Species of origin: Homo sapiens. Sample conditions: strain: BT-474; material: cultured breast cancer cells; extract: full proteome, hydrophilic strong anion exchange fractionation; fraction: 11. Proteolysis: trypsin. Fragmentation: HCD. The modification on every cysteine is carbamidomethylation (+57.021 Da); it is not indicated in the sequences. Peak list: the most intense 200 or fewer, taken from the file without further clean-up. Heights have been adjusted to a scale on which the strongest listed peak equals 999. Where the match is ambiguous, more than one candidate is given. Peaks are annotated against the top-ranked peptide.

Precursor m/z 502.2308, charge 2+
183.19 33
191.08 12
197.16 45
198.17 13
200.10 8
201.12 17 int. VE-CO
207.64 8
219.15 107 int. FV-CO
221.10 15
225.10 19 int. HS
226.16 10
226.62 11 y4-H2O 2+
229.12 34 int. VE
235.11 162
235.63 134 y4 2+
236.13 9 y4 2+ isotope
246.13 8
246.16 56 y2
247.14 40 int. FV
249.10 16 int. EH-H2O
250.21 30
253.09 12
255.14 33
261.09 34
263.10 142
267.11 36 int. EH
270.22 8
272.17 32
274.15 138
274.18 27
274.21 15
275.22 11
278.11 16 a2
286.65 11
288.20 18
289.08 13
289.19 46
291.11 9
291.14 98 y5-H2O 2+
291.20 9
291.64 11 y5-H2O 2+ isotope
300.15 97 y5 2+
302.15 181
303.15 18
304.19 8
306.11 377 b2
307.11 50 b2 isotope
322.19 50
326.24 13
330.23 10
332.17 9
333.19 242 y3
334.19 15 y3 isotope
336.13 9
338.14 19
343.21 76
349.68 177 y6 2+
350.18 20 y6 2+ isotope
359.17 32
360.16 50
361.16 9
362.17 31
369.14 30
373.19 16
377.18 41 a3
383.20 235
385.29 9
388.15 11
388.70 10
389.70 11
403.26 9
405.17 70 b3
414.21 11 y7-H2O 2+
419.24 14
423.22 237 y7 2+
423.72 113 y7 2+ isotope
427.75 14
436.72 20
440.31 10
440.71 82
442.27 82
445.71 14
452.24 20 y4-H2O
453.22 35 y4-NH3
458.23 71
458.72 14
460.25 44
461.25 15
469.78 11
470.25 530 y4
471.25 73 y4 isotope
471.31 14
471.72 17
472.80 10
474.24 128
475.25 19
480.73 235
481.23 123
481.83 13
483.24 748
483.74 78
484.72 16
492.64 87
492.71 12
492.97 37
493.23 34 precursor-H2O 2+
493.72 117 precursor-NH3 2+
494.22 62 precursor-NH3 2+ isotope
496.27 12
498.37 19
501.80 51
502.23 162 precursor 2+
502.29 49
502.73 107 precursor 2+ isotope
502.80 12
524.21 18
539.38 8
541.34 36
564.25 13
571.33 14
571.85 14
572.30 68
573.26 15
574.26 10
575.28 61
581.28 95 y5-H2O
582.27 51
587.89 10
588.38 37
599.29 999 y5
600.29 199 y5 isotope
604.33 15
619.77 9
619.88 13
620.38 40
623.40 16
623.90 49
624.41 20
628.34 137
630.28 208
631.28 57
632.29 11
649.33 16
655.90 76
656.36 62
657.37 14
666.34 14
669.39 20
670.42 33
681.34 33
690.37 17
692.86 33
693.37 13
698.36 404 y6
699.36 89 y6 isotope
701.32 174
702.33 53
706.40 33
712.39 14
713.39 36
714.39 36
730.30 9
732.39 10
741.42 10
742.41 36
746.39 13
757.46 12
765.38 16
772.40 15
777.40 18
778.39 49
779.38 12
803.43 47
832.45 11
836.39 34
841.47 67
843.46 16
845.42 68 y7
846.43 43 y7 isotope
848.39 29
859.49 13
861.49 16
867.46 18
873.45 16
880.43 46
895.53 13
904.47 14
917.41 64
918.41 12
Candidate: [+43.0058]-DFVEHSAR [99%]
Mods: carbamylation on the N-terminus; Molecular formula: C42H62N14O15; Theoretical neutral mass: 1002.4519 Da; Source protein: Phosphoenolpyruvate carboxykinase [GTP], mitochondrial (PCK2, Q16822); Taxon: Homo sapiens; Observed mass: 1002.447 Da; Order not shown by the fragments: A7-R8